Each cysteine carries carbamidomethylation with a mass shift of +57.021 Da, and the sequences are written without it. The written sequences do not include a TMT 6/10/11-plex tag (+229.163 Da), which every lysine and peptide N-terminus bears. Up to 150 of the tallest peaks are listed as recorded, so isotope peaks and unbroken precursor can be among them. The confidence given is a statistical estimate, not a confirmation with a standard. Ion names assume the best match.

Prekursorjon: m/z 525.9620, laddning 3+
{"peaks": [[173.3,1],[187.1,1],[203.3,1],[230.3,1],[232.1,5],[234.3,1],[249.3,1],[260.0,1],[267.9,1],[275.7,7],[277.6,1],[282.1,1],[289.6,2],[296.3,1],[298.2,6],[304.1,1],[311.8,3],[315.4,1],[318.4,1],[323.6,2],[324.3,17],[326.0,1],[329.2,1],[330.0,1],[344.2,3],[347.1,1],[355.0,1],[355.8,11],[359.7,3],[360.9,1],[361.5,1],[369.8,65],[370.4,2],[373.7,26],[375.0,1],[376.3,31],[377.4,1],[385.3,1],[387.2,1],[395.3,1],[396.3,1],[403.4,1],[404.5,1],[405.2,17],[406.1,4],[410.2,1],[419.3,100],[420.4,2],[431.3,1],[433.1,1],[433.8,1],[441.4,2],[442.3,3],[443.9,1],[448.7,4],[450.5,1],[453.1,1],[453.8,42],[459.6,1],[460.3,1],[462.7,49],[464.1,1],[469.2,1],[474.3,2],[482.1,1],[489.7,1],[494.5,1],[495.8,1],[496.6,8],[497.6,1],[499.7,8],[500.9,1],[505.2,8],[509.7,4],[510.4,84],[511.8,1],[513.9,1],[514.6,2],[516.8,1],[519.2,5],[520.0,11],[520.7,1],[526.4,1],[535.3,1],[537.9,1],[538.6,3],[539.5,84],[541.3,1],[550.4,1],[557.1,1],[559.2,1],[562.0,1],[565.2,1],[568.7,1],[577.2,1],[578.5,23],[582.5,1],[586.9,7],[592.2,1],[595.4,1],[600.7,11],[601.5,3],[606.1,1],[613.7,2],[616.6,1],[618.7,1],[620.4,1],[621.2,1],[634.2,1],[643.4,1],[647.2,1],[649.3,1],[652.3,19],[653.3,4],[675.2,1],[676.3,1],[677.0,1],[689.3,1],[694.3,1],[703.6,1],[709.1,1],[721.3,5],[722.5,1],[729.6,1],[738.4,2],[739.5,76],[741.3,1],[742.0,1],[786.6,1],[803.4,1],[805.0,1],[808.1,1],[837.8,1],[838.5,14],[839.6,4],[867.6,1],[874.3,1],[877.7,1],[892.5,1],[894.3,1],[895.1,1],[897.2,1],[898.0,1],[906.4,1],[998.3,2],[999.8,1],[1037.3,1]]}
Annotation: {"376.3": "y1+", "539.5": "y2+", "652.3": "y3+", "739.5": "y4+", "838.5": "y5+", "499.7": "y6++", "344.2": "b1+", "441.4": "b2+", "578.5": "b3+", "738.4": "b4+", "369.8": "b4++", "419.3": "b5++", "462.7": "b6++", "600.7": "b8++", "453.8": "b6-H2O++", "510.4": "b7-H2O++", "373.7": "y7-H2O+++ or y7-NH3+++", "377.4": "y1+ isotope", "653.3": "y3+ isotope", "839.6": "y5+ isotope"}
First choice: NPHCVSLYK (confidence 99%)
Elemental formula: C65[13C]8H116N16[15N]2O18S | Calculated mass: 1574.8645 Da | Precursor error: -0.2 ppm | Intensity explained: 75% | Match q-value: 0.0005 | Precursor neutral mass: 1574.864 Da | Residues whose order the peaks leave open: none

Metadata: The study's record names Homo sapiens and Mus musculus. Experimental condition: material: sorted blood reticulocytes; method: TMT multiplexed, SPS-MS3 with FAIMS; fraction: BPRP fraction 11. Proteins were digested with trypsin. Precursor fragmentation: CID. Low-resolution MS/MS; allow 0.5 m/z on fragment masses.